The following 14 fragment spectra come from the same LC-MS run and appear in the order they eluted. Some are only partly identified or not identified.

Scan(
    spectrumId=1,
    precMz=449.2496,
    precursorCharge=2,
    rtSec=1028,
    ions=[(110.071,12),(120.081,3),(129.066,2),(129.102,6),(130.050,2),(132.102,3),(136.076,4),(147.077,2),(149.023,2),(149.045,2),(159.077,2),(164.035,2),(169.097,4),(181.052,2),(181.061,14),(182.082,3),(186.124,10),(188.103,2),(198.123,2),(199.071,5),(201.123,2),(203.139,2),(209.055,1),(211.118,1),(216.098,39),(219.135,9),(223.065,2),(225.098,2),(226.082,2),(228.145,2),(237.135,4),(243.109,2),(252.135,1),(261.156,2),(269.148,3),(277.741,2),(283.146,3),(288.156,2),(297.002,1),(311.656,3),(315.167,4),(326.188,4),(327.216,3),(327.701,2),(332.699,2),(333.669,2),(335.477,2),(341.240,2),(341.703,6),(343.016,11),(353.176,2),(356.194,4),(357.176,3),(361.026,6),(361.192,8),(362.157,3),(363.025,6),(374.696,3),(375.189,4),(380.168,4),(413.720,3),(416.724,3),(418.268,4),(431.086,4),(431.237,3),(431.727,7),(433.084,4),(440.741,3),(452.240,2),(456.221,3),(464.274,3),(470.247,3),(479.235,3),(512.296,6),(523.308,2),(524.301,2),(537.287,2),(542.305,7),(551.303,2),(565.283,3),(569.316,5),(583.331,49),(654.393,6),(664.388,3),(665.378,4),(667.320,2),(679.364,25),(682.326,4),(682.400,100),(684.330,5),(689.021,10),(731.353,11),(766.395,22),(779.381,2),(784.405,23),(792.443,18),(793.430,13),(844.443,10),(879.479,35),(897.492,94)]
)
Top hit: SQVARHSL (0.99)
Monoisotopic mass: 896.4828 Da; Precursor mass error: +2.0 ppm; Matched intensity: 59%
Annotation: 110.071: imm(H) | 132.102: y1 | 188.103: a2 | 199.071: b2-NH3 | 201.123: y2-H2O | 216.098: b2 | 219.135: y2 | 225.098: int(HS) | 228.145: int(AR) | 315.167: b3 | 327.216: int(VAR) | 332.699: y6-H2O++ | 341.703: y6++ | 356.194: y3 | 374.696: b7-H2O++ | 375.189: b7-NH3++ | 440.741: prec-NH3++ | 452.240: int(ARHS) | 464.274: int(VARH) | 512.296: y4 | 542.305: b5 | 583.331: y5 | 664.388: y6-H2O | 665.378: y6-NH3 | 679.364: b6 | 682.400: y6 | 766.395: b7 | 792.443: y7-H2O | 793.430: y7-NH3 | 897.492: prec
Probable second peptide in the scan: NQHVKSAL (2+), giving 203.139: y2 | 243.109: b2 | 380.168: b3 | 418.268: y4 | 479.235: b4 | 654.393: y6

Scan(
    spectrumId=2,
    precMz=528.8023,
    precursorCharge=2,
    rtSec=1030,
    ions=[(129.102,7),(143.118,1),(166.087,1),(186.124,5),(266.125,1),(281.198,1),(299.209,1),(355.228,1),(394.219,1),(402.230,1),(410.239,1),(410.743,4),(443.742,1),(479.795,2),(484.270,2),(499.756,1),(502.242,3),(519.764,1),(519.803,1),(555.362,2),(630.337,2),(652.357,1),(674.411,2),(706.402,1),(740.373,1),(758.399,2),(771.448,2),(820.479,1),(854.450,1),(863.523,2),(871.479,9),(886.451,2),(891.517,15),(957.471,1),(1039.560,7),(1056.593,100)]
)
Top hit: GKLQKHQAF (0.99)
Monoisotopic mass: 1055.5876 Da; Precursor mass error: +2.3 ppm; Matched intensity: 82%
Annotation: 166.087: y1 | 186.124: b2 | 281.198: b3-H2O | 299.209: b3 | 394.219: int(QKH) | 402.230: b7-NH3++ | 410.239: b4-NH3 | 410.743: b7++ | 502.242: y4 | 555.362: b5 | 630.337: y5 | 674.411: b6-H2O | 758.399: y6 | 820.479: b7 | 854.450: y7-NH3 | 863.523: a8 | 871.479: y7 | 891.517: b8 | 1056.593: prec

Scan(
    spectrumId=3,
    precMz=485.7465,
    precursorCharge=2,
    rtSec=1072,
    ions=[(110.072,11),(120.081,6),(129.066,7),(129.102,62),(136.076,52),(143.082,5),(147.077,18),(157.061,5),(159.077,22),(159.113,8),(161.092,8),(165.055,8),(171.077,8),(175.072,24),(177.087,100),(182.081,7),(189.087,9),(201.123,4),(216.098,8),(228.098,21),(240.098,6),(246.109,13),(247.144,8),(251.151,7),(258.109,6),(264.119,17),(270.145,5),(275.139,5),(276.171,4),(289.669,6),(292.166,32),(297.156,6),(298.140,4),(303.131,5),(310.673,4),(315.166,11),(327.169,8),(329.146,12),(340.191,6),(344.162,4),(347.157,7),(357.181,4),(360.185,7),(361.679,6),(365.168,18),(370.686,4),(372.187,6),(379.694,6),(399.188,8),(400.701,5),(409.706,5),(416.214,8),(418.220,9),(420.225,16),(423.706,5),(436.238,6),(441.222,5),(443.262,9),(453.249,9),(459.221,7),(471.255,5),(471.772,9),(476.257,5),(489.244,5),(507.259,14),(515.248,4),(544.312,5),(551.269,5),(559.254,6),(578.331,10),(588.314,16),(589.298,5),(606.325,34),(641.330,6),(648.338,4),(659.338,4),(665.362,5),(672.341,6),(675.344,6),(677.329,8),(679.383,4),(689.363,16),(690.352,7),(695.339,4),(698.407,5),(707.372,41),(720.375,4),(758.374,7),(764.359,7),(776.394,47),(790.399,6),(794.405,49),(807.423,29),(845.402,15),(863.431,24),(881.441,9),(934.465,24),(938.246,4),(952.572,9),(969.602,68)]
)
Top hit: YKQSVTSSA (0.99)
Monoisotopic mass: 969.4767 Da; Precursor mass error: +1.8 ppm; Matched intensity: 58%
Annotation: 136.076: imm(Y) | 147.077: int(SS-CO) | 157.061: int(SS-H2O) | 159.077: y2-H2O | 161.092: int(TS-CO) | 171.077: int(TS-H2O) | 175.072: int(SS) | 177.087: y2 | 189.087: int(TS) | 201.123: int(VT) | 216.098: int(QS) | 246.109: y3-H2O | 264.119: y3 | 275.139: b2-NH3 | 292.166: b2 | 297.156: int(QSV-H2O) | 315.166: int(QSV) | 347.157: y4-H2O | 365.168: y4 | 416.214: int(QSVT) | 420.225: b3 | 441.222: b8++ | 443.262: int(KQSV) | 489.244: b4-H2O | 507.259: b4 | 551.269: y6 | 578.331: a5 | 588.314: b5-H2O | 589.298: b5-NH3 | 606.325: b5 | 679.383: a6 | 689.363: b6-H2O | 690.352: b6-NH3 | 707.372: b6 | 776.394: b7-H2O | 790.399: y8-NH3 | 794.405: b7 | 807.423: y8 | 863.431: b8-H2O | 881.441: b8

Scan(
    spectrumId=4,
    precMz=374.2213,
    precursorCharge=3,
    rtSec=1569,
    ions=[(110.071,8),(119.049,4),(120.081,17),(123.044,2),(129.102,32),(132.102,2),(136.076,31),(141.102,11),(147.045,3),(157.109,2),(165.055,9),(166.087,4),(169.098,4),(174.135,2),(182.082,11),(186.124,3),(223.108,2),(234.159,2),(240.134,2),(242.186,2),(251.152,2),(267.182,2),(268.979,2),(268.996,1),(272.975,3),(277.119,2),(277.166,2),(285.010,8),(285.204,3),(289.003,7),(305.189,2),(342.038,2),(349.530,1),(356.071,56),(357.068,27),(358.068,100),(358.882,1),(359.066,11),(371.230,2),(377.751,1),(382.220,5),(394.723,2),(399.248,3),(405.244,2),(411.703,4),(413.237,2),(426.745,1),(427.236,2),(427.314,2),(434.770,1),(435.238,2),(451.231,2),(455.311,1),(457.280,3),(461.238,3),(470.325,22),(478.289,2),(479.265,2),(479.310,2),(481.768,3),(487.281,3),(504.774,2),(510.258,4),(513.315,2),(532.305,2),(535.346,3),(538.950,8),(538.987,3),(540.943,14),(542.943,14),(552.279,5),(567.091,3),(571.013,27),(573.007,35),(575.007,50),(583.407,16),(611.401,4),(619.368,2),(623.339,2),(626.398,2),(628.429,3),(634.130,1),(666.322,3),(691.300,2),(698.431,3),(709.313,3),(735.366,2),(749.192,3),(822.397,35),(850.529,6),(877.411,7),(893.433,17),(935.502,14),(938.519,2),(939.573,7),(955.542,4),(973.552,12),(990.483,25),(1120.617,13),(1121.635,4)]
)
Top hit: RKNVLKEAY (0.90)
Monoisotopic mass: 1119.6400 Da; Precursor mass error: +1.8 ppm; Matched intensity: 11%
Annotation: 136.076: imm(Y) | 182.082: y1 | 285.204: b2 | 382.220: b3-NH3 | 399.248: b3 | 434.770: b7++ | 510.258: y4 | 583.407: a5 | 611.401: b5 | 623.339: y5 | 850.529: b7-H2O | 939.573: b8

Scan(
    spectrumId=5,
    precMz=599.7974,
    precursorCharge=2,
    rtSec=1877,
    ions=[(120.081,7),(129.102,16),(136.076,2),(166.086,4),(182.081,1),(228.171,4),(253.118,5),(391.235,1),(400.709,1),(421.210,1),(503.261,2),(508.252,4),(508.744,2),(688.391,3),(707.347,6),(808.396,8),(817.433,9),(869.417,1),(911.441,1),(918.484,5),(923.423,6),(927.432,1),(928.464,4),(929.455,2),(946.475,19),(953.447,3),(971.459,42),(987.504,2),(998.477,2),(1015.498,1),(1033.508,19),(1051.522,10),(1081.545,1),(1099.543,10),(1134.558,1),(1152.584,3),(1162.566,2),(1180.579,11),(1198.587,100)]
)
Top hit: FKRQQEESF (0.99)
Monoisotopic mass: 1197.5778 Da; Precursor mass error: +2.0 ppm; Matched intensity: 62%
Annotation: 120.081: imm(F) | 166.086: y1 | 253.118: y2 | 400.709: b6-NH3++ | 508.252: b8-H2O++ | 508.744: b8-NH3++ | 688.391: b5 | 817.433: b6 | 918.484: a7 | 923.423: y7 | 928.464: b7-H2O | 929.455: b7-NH3 | 946.475: b7 | 1015.498: b8-H2O | 1033.508: b8 | 1051.522: y8 | 1198.587: prec
Probable second peptide in the scan: VKYTPRGAGSY (2+), giving 182.081: y1 | 228.171: b2 | 391.235: b3 | 707.347: y7 | 808.396: y8 | 971.459: y9

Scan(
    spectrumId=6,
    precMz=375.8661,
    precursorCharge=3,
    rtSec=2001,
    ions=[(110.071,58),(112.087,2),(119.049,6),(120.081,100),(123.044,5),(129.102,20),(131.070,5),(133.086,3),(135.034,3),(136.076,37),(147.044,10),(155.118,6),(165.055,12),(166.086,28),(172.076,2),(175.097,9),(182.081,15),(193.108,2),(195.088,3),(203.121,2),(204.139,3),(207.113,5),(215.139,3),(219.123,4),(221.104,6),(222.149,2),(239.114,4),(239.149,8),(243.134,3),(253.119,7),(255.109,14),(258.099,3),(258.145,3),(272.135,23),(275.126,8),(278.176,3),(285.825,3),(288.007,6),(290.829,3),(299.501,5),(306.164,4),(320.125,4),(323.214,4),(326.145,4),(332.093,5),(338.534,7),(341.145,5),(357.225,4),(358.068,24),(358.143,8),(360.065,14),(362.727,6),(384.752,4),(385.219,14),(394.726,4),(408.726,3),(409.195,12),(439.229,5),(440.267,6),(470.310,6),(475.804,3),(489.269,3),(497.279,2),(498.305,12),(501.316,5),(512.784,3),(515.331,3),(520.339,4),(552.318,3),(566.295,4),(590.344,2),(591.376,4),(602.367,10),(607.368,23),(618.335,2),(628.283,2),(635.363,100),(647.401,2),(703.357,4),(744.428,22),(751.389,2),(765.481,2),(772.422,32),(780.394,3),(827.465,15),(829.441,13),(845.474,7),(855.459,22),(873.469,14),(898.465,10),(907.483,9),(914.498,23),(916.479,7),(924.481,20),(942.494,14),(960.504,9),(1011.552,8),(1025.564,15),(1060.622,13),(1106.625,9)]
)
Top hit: DRIIHHTSF (0.99)
Monoisotopic mass: 1124.5727 Da; Precursor mass error: +3.4 ppm; Matched intensity: 52%
Annotation: 110.071: imm(H) | 112.087: imm(R-NH3) | 120.081: imm(F) | 166.086: y1 | 221.104: int(HT-H2O) | 239.114: int(HT) | 253.119: y2 | 255.109: b2-NH3 | 272.135: b2 | 275.126: int(HH) | 326.145: int(HTS) | 357.225: a3 | 385.219: b3 | 470.310: a4 | 498.305: b4 | 520.339: int(RIIH) | 607.368: a5 | 618.335: b5-NH3 | 628.283: y5 | 635.363: b5 | 744.428: a6 | 772.422: b6 | 845.474: a7 | 855.459: b7-H2O | 873.469: b7 | 942.494: b8-H2O | 960.504: b8

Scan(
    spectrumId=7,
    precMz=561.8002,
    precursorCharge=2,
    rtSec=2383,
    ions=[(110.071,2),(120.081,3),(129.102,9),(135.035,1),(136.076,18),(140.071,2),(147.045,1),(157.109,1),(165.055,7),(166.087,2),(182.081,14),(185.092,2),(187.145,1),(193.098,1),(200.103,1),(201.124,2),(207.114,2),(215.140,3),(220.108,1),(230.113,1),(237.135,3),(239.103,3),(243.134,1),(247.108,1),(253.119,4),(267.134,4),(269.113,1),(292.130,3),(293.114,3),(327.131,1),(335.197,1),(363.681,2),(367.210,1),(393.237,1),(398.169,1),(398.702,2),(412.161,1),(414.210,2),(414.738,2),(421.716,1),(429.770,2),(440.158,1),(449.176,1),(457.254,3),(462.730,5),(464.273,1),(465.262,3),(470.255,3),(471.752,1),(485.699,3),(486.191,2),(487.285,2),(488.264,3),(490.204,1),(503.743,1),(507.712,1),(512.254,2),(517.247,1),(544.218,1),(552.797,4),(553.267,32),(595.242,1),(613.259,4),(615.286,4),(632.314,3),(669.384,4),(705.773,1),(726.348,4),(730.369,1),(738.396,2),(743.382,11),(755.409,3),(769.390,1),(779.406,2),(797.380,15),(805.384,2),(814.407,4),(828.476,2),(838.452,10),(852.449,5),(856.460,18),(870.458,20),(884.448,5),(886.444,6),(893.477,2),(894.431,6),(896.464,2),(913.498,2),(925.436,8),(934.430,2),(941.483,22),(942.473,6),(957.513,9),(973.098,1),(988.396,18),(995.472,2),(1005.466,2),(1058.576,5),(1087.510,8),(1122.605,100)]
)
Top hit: RQENSKLTF (0.90)
Monoisotopic mass: 1121.5829 Da; Precursor mass error: +2.6 ppm; Matched intensity: 15%
Annotation: 120.081: imm(F) | 166.087: y1 | 267.134: y2 | 363.681: b6-NH3++ | 414.210: b3 | 470.255: b8-H2O++ | 552.797: prec-H2O++ | 615.286: b5 | 726.348: b6-NH3 | 743.382: b6 | 828.476: a7 | 838.452: b7-H2O | 856.460: b7 | 957.513: b8
Probable second peptide in the scan: VHRYLSNAY (2+), giving 182.081: y1 | 237.135: b2 | 253.119: y2 | 393.237: b3 | 669.384: b5 | 870.458: b7 | 886.444: y7

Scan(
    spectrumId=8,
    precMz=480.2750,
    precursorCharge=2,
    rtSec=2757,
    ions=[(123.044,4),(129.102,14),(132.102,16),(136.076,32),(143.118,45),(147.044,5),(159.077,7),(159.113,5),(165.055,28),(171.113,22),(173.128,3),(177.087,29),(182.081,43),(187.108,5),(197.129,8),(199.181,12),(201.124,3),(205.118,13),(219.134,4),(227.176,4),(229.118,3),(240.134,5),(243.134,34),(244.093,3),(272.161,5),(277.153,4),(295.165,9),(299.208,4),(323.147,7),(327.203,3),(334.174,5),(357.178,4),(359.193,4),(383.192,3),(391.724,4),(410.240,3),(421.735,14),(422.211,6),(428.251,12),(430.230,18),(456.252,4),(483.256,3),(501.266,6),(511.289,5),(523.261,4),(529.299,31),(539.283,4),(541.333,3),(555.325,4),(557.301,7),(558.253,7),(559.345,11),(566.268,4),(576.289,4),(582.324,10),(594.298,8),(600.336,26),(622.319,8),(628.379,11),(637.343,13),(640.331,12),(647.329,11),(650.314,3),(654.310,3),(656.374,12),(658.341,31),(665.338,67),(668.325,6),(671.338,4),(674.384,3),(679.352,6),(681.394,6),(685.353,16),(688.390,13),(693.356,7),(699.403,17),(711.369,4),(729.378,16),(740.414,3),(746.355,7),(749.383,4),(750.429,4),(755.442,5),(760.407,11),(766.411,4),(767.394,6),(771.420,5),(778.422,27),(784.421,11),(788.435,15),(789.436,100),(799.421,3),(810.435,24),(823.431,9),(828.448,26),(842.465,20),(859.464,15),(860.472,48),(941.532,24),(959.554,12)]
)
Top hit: VATEKAVEL (0.99)
Monoisotopic mass: 958.5335 Da; Precursor mass error: +2.0 ppm; Matched intensity: 42%
Annotation: 132.102: y1 | 143.118: a2 | 171.113: b2 | 243.134: y2-H2O | 272.161: b3 | 299.208: int(KAV) | 359.193: int(TEK) | 383.192: b4-H2O | 421.735: y8-H2O++ | 428.251: int(EKAV) | 430.230: int(ATEK) | 511.289: b5-H2O | 529.299: b5 | 541.333: y5-H2O | 559.345: y5 | 582.324: b6-H2O | 600.336: b6 | 681.394: b7-H2O | 688.390: y6 | 699.403: b7 | 771.420: y7-H2O | 789.436: y7 | 810.435: b8-H2O | 828.448: b8 | 842.465: y8-H2O | 860.472: y8

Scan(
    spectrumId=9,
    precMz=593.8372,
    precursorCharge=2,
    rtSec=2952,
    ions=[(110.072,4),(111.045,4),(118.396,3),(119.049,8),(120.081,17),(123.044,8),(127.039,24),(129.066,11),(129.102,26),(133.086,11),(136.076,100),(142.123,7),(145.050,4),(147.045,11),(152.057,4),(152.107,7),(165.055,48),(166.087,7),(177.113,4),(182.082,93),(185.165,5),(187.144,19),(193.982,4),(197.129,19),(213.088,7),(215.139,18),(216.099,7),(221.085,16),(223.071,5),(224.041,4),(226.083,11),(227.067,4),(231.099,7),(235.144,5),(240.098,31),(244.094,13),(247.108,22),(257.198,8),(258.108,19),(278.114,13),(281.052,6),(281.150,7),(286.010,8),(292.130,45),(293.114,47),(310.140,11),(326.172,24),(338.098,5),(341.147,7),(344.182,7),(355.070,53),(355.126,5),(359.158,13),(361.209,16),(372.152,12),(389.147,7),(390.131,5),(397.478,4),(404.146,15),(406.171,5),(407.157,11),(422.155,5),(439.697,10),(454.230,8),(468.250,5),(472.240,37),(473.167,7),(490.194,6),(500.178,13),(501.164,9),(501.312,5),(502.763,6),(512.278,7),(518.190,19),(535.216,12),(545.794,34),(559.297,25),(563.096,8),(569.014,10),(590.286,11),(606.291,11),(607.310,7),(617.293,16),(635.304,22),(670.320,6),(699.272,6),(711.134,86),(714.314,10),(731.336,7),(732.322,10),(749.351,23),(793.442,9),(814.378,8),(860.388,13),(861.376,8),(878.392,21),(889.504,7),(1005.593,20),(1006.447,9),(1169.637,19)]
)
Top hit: KKYNMKLVY (0.80)
Annotation: 136.076: imm(Y) | 182.082: y1 | 257.198: b2 | 281.150: y2 | 793.442: b6 | 889.504: b7-NH3 | 1005.593: b8
Probable second peptide in the scan: LTEQYNEQY (2+), giving 215.139: b2 | 310.140: y2 | 344.182: b3 | 472.240: b4 | 635.304: b5 | 749.351: b6 | 878.392: b7 | 1006.447: b8

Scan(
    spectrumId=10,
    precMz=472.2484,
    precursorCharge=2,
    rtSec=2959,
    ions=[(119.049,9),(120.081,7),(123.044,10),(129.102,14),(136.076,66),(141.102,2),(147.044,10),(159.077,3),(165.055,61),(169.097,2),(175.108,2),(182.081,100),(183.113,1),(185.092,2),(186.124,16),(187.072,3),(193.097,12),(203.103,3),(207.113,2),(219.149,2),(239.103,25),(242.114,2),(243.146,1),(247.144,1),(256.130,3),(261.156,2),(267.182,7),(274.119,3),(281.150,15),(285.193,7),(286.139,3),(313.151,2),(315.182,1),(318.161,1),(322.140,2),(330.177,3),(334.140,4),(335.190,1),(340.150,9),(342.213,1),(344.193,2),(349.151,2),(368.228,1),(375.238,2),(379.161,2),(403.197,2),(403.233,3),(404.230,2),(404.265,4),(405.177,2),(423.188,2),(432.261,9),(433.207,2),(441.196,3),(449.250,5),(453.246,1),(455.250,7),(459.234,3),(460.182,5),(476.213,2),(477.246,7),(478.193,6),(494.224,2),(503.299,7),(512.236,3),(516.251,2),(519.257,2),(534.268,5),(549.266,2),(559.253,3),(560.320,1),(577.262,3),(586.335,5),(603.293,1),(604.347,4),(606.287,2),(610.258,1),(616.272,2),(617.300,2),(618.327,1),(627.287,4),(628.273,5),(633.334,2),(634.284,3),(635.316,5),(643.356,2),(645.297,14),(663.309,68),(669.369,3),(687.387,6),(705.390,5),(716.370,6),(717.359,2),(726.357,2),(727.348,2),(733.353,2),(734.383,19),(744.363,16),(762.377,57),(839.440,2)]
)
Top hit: GKVFATTGY (0.99)
Monoisotopic mass: 942.4811 Da; Precursor mass error: +1.2 ppm; Matched intensity: 39%
Annotation: 120.081: imm(F) | 136.076: imm(Y) | 169.097: b2-NH3 | 182.081: y1 | 186.124: b2 | 239.103: y2 | 243.146: b5-H2O++ | 267.182: b3-H2O | 285.193: b3 | 322.140: y3-H2O | 340.150: y3 | 344.193: b7-H2O++ | 375.238: int(KVF) | 404.265: a4 | 423.188: y4-H2O | 432.261: b4 | 441.196: y4 | 494.224: y5-H2O | 503.299: b5 | 512.236: y5 | 586.335: b6-H2O | 604.347: b6 | 687.387: b7-H2O | 705.390: b7

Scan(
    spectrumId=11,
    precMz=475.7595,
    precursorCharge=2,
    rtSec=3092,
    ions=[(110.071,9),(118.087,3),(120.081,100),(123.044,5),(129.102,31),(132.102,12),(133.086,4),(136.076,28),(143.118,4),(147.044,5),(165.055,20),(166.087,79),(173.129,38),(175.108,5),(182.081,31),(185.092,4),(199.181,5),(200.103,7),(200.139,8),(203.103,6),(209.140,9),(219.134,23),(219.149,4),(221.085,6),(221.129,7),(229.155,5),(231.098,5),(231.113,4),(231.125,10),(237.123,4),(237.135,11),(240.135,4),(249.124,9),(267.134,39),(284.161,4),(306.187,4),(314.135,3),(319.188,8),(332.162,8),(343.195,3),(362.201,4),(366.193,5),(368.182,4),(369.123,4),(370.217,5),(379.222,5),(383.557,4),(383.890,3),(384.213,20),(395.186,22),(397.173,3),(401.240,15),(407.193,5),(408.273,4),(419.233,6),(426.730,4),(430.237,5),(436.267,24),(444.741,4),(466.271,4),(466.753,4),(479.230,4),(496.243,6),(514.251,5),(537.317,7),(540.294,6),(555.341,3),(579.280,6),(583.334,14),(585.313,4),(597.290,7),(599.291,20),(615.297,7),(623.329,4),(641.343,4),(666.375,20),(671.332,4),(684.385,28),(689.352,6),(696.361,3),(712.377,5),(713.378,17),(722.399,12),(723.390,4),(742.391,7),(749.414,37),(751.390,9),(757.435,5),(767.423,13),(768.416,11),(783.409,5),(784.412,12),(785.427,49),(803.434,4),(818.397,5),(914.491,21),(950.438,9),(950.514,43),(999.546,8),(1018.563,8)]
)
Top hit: AKHVFTTF (0.99)
Monoisotopic mass: 949.5022 Da; Precursor mass error: +2.4 ppm; Matched intensity: 41%
Annotation: 110.071: imm(H) | 120.081: imm(F) | 166.087: y1 | 200.139: b2 | 249.124: y2-H2O | 267.134: y2 | 319.188: b3-H2O | 368.182: y3 | 384.213: b7-H2O++ | 408.273: a4 | 436.267: b4 | 466.753: prec-H2O++ | 555.341: a5 | 583.334: b5 | 666.375: b6-H2O | 684.385: b6 | 757.435: a7 | 767.423: b7-H2O | 785.427: b7 | 950.514: prec

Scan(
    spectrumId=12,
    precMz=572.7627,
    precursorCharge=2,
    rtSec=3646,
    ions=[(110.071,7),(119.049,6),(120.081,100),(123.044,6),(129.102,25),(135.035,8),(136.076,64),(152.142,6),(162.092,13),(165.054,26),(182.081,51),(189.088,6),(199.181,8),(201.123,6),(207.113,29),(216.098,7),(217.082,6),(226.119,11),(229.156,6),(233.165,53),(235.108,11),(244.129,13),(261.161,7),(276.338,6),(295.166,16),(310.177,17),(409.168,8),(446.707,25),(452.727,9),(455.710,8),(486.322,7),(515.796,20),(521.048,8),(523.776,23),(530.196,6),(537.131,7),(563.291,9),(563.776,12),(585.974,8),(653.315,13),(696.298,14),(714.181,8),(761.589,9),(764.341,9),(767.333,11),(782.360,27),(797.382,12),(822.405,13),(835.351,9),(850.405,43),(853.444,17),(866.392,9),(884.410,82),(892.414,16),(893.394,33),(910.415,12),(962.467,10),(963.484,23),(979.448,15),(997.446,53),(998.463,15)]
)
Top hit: FSQEDLDKY (0.99)
Monoisotopic mass: 1143.5084 Da; Precursor mass error: +2.1 ppm; Matched intensity: 46%
Annotation: 120.081: imm(F) | 136.076: imm(Y) | 182.081: y1 | 207.113: a2 | 216.098: int(SQ) | 235.108: b2 | 244.129: int(DK) | 310.177: y2 | 446.707: y7-H2O++ | 455.710: y7++ | 653.315: y5 | 764.341: y6-H2O | 782.360: y6 | 835.351: b7 | 892.414: y7-H2O | 893.394: y7-NH3 | 910.415: y7 | 979.448: y8-H2O | 997.446: y8

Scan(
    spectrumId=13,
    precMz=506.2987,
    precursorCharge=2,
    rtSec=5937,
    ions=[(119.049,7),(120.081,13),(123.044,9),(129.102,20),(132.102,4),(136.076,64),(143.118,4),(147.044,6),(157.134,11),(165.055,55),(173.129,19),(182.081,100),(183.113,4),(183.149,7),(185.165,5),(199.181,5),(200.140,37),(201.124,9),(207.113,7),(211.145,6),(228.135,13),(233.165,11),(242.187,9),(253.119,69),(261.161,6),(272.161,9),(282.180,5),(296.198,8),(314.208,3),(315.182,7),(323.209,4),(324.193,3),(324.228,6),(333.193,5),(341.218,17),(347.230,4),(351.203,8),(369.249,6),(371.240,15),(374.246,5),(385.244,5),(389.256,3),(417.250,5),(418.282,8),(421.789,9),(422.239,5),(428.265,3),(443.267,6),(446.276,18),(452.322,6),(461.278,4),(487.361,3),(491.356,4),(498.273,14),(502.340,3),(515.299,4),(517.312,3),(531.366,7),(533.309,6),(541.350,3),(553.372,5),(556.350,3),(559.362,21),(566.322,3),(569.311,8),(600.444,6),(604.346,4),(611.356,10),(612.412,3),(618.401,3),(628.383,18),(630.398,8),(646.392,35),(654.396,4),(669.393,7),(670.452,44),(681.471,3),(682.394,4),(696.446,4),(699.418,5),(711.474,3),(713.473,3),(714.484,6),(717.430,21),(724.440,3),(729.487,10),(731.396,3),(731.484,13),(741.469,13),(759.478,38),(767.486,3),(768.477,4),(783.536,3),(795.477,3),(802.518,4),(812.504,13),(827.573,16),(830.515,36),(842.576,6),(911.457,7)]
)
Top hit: GKFILSIAY (0.99)
Monoisotopic mass: 1010.5801 Da; Precursor mass error: +2.7 ppm; Matched intensity: 53%
Annotation: 120.081: imm(F) | 136.076: imm(Y) | 173.129: int(LS-CO) | 182.081: y1 | 183.113: int(LS-H2O) | 201.124: int(LS) | 233.165: int(FI-CO) | 253.119: y2 | 261.161: int(FI) | 272.161: int(SIA) | 296.198: int(ILS-H2O) | 314.208: int(ILS) | 315.182: b3-H2O | 333.193: b3 | 371.240: b7-H2O++ | 374.246: int(FIL) | 385.244: int(LSIA) | 389.256: int(KFI) | 418.282: a4 | 428.265: b4-H2O | 446.276: b4 | 461.278: int(FILS) | 502.340: int(KFIL) | 531.366: a5 | 541.350: b5-H2O | 559.362: b5 | 566.322: y5 | 618.401: a6 | 628.383: b6-H2O | 646.392: b6 | 731.484: a7 | 741.469: b7-H2O | 759.478: b7 | 802.518: a8 | 812.504: b8-H2O | 830.515: b8
Probable second peptide in the scan: ALLNIKVKL (2+), giving 132.102: y1 | 487.361: y4 | 600.444: y5 | 714.484: y6 | 827.573: y7

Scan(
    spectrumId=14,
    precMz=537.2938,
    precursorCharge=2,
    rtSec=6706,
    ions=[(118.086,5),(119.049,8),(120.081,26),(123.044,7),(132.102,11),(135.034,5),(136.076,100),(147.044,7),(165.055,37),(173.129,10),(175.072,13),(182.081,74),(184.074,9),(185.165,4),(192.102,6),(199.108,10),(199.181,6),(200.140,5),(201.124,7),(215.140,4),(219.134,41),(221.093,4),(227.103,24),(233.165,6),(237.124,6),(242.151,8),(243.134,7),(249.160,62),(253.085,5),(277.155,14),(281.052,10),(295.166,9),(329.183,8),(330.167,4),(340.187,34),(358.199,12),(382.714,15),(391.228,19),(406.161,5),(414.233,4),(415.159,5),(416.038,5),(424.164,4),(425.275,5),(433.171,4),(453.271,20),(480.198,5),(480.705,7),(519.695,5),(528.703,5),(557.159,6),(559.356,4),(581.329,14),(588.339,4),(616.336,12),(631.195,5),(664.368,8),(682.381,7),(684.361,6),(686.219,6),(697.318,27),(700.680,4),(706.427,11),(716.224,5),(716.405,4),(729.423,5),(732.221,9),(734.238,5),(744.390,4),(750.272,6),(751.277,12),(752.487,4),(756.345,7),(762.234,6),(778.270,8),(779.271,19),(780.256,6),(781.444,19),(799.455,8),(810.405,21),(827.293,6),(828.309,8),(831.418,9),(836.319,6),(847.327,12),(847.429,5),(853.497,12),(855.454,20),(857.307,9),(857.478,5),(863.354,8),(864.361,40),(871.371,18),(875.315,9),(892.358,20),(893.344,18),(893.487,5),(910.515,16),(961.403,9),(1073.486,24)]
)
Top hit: YGFFRAISL (0.99)
Monoisotopic mass: 1072.5706 Da; Precursor mass error: +2.3 ppm; Matched intensity: 21%
Annotation: 120.081: imm(F) | 132.102: y1 | 136.076: imm(Y) | 201.124: y2-H2O | 219.134: y2 | 221.093: b2 | 559.356: y5 | 706.427: y6 | 853.497: y7 | 855.454: b7 | 893.487: y8-NH3 | 910.515: y8

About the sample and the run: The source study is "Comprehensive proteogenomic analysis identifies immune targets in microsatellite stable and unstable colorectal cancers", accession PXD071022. The sample was prepared from Homo sapiens. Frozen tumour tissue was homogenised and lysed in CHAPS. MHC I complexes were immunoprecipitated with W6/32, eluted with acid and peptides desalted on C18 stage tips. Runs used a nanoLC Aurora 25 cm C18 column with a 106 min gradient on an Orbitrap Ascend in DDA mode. Conditions of this sample: material: primary tumor tissue (colon); clinical group: colorectal adenocarcinoma; extract: HLA class I peptides (W6/32 immunoprecipitation). Enzyme: none (no digestion step). Instrument for these spectra: Orbitrap Ascend.